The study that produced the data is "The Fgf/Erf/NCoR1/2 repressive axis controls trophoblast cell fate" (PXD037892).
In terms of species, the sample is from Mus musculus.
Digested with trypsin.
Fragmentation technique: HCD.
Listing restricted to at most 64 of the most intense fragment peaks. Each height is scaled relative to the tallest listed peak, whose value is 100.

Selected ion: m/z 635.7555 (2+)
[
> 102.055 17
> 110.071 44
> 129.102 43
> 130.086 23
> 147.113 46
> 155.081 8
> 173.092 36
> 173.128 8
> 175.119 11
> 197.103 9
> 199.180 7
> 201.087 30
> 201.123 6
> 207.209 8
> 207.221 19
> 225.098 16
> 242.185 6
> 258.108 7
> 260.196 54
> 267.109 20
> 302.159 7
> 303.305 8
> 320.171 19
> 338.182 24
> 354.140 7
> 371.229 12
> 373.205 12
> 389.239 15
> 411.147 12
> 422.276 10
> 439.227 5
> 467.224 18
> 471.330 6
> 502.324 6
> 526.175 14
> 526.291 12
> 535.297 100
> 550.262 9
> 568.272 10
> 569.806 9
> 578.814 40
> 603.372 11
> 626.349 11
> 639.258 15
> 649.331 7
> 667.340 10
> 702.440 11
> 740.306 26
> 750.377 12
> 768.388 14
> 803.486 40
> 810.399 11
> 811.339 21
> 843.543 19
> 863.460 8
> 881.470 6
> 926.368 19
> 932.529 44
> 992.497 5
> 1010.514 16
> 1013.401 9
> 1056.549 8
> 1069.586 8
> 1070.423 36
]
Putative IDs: {"AEGSDATLDC(+45.99)SR": "99%"}
Modified residues: methylthio (MMTS) blocking on C10
Mass error: -0.1 ppm
Intensity explained: 22%
From protein: BEN domain-containing protein 3 (Bend3, Q6PAL0)
Position in protein: 21-32
Taxon: Mus musculus
Observed mass: 1269.496 Da
Order taken from the database: A1-E2, C10-S11
Identified fragments: 175.119 (y1), 411.147 (y3), 526.175 (y4), 639.258 (y5), 740.306 (y6), 811.339 (y7), 926.368 (y8), 1013.401 (y9), 1070.423 (y10), 201.087 (b2), 258.108 (b3), 173.092 (a2), 102.055 (imm(E))
Further peaks fit a co-eluting peptide: LSHETVTIELK (2+, m/z 635.36): 147.113 (y1), 201.123 (b2), 260.196 (y2), 338.182 (b3), 389.239 (y3), 467.224 (b4), 502.324 (y4), 568.272 (b5), 603.372 (y5), 667.340 (b6), 702.440 (y6), 768.388 (b7), 803.486 (y7), 881.470 (b8), 932.529 (y8), 1010.514 (b9), 1069.586 (y9)